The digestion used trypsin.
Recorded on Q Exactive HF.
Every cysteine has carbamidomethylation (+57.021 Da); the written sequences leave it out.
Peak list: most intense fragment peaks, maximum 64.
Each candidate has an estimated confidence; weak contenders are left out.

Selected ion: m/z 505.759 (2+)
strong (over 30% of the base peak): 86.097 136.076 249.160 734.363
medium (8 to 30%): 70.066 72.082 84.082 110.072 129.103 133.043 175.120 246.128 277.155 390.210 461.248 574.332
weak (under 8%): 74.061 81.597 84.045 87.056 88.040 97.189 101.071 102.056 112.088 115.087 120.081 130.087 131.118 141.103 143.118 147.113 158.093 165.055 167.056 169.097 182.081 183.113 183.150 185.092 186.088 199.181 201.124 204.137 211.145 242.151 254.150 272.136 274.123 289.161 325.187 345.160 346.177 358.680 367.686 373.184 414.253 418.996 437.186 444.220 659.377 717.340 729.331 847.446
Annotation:
175.120 y1 +R
289.161 y2 +N
390.210 y3 +T
461.248 y4 +A
574.332 y5 +L
734.363 y6 +C
367.686 y6^2+
847.446 y7 +I
277.155 b2 +YI
437.186 b3 +C
158.093 y1-NH3
272.136 y2-NH3
373.184 y3-NH3
444.220 y4-NH3
717.340 y6-NH3
358.680 y6-H2O^2+
249.160 a2
246.128 internal IC-CO
274.123 internal IC
345.160 internal CLA
74.061 imm(T)
86.097 imm(L/I)
87.056 imm(N)
112.088 imm(R-NH3)
133.043 imm(C(cam))
136.076 imm(Y)
Proposed sequence: YICLATNR
Match probability: 0.99
Calculated monoisotopic mass: 1009.5015 Da
Share of listed intensity explained: 74%
Bond coverage: 7 of 7
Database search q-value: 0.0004
Measured neutral mass: 1009.503 Da